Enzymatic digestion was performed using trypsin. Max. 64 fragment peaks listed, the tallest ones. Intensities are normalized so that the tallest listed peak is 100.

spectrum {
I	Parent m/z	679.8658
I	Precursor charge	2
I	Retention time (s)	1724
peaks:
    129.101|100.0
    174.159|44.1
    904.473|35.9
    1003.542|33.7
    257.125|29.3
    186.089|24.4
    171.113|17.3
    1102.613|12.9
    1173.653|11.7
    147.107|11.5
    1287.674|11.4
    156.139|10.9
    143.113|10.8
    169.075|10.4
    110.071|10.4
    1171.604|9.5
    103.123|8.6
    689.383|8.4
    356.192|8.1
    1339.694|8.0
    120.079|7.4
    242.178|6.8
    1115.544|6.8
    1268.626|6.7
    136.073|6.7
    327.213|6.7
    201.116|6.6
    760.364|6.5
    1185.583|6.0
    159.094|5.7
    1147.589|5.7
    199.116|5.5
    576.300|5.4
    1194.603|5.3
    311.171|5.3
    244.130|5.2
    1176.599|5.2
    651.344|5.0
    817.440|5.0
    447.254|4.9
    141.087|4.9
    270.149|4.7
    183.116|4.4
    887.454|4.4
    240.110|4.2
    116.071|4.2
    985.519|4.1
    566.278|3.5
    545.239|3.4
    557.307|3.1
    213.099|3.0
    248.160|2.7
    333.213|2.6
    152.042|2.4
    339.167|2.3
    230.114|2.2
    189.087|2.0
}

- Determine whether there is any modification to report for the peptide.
  Negative.

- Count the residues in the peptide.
  Its length is 13 residues.

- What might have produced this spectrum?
    GQAVVSQLENSVK, 0.99

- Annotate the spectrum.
  y3 = 333.213, y4 = 447.254, y5 = 576.300, y6 = 689.383, y7 = 817.440, y8 = 904.473, y9 = 1003.542, y10 = 1102.613, y11 = 1173.653, b2 = 186.089, b3 = 257.125, b4 = 356.192, y1-H2O = 129.101, y8-NH3 = 887.454, y9-H2O = 985.519, b4-NH3 = 339.167, b12-H2O = 1194.603

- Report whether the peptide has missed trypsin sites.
  None present.

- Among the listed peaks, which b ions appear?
  b2, b3 and b4.

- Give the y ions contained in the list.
  y3, y4, y5, y6, y7, y8, y9, y10 and y11.

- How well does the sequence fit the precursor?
  Theoretical m/z 679.8673; mass error -2.3 ppm.